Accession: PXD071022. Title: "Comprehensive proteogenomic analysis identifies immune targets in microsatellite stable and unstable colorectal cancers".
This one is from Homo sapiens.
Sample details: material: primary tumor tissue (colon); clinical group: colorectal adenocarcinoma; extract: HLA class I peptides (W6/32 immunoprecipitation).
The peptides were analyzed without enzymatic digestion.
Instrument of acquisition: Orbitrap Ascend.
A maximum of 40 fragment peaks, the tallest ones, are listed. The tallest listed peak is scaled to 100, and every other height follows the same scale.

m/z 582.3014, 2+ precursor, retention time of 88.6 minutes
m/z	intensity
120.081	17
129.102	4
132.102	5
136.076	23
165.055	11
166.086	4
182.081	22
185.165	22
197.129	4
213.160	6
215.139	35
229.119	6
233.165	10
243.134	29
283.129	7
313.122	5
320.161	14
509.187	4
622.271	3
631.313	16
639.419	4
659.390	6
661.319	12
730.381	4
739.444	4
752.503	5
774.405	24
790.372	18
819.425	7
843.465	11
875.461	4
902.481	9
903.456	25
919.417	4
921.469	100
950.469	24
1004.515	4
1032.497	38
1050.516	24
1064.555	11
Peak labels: 132.10 y1+ +L | 661.32 y5+ | 921.47 y7+ +FL | 1050.52 y8+ +E | 243.13 b2+ +LE | 659.39 b5+ +FLR | 774.41 b6+ +D | 903.46 b7+ +E | 1032.50 b8+ +E | 215.14 a2+ | 875.46 a7+ | 120.08 Imm-F
Sequence: LEFLRDEEL, 0.99
Chemical formula: C52H82N12O18
Precursor error: +1.1 ppm
Share of listed intensity explained: 55%
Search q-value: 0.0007
From protein: E3 ubiquitin-protein ligase HUWE1 (HUWE1, Q7Z6Z7)
Organism: Homo sapiens
Precursor neutral mass: 1162.588 Da
Residues the ladder does not order: F3-L4
Further peaks fit a co-eluting peptide: VLMEKELPGF, 2+, precursor 581.81. Ions: 166.09 y1+ | 213.16 b2+ | 320.16 y3+ | 730.38 b6+ | 819.43 y7+ | 843.47 b7+ | 950.47 y8+